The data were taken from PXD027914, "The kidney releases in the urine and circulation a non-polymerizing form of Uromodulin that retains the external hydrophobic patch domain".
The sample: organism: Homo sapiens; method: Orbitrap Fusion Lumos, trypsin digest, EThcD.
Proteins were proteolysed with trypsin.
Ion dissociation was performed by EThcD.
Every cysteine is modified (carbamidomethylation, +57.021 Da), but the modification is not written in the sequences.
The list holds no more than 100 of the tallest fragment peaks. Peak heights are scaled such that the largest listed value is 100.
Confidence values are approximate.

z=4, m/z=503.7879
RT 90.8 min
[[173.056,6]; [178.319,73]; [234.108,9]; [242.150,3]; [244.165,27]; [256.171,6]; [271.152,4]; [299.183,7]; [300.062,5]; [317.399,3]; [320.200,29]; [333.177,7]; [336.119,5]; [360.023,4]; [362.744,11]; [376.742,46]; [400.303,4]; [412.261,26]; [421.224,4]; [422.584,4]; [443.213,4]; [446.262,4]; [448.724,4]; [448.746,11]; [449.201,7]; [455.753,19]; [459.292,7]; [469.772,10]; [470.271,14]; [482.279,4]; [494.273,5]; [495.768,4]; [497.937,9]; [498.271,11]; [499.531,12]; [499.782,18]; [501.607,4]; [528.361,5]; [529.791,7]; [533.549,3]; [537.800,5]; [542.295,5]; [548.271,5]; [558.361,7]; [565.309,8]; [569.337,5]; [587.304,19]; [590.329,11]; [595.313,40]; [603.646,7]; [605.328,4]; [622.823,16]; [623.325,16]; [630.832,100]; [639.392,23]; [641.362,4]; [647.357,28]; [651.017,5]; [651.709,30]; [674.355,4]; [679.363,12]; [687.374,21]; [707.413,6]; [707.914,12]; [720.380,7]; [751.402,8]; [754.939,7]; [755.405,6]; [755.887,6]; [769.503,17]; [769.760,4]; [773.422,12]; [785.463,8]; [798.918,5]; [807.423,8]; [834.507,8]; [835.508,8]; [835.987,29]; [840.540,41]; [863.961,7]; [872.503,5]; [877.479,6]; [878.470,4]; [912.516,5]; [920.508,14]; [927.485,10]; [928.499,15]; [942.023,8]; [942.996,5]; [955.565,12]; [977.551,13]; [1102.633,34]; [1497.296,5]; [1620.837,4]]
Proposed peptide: RLLQQLADFTPLRTDPK
Conf.: 99%
PTMs: none; Chemical formula: C90H150N26O26; Monoisotopic mass: 2011.1215 Da; Mass error: +0.5 ppm; Bonds covered: 14 of 16; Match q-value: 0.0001; Measured neutral mass: 2011.122 Da; Order not fixed by the main ion series: T10-L12
Identified fragments:
244.17	y2
537.80	y9^2+
595.31	y10^2+
630.83	y11^2+
687.37	y12^2+
751.40	y13^2+
529.79	z9^2+
587.30	z10^2+
622.82	z11^2+
679.36	z12^2+
807.42	z14^2+
863.96	z15^2+
920.51	z16^2+
256.17	b4^2+
639.39	b5
320.20	b5^2+
376.74	b6^2+
412.26	b7^2+
469.77	b8^2+
590.33	b15^3+
400.30	c3
528.36	c4
769.50	c6
840.54	c7
955.57	c8
1102.63	c9
707.41	c12^2+
785.46	c13^2+
835.99	c14^2+
942.02	c16^2+
443.21	y4-17
455.75	y8-17^2+
912.52	z8+1
499.53	precursor-17^4+
242.15	int. LQ
499.78	precursor-17^4+ 13C
623.33	z11^2+ 13C